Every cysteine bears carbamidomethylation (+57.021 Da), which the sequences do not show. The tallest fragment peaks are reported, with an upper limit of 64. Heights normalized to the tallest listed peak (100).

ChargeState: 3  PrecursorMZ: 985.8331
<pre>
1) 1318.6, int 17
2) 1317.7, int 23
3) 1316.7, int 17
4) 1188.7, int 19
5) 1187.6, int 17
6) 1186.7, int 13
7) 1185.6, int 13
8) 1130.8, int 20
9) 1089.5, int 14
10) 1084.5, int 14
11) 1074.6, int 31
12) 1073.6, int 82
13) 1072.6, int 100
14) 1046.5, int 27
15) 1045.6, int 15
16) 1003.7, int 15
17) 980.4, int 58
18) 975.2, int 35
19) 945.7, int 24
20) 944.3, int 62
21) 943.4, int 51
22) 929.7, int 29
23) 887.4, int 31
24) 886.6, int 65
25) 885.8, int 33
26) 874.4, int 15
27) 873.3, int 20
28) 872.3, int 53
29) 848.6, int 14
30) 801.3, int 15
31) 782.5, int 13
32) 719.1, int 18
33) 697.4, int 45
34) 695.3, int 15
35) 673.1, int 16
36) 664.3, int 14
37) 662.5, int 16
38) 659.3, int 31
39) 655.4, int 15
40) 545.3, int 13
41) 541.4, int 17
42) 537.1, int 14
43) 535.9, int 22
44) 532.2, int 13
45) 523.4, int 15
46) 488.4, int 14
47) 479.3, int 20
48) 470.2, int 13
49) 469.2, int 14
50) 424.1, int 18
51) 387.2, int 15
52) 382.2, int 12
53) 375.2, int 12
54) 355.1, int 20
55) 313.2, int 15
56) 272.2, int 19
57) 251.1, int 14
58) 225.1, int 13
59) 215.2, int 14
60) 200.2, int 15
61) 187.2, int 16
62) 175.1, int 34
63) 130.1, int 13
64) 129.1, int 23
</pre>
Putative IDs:
  RSEYAGPITIVSDEDHLPYDRPPLSK	0.99
Elemental formula: C131H203N35O43 | Calculated mass: 2954.4774 Da | Error: +0.0 ppm | Share of listed intensity explained: 19% | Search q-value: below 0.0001 | Organism: Mycolicibacterium smegmatis | Neutral mass: 2954.477 Da | Order not fixed by the main ion series: R1-Y4, A5-D13, D15-H16, L17-Y19, R21-K26
Assignments:
b19^2+: 1072.6
y6: 697.4
y8 or b9: 975.2
b16^2+: 885.8
b4: 535.9
y12^2+: 719.1
b13^2+: 695.3
b9^2+ or y8^2+: 488.4
y10: 1185.6

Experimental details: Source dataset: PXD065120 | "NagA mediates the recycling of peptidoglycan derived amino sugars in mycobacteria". The sample under study is from Mycolicibacterium smegmatis. Sample details: material: whole cells; medium: Middlebrook 7H9; time: mid-exponential phase (OD600 0.8); genotype: nagA deletion mutant. The digesting enzyme was trypsin. MS/MS acquired on Orbitrap Fusion. The fragment scans are low resolution (about ±0.5 m/z).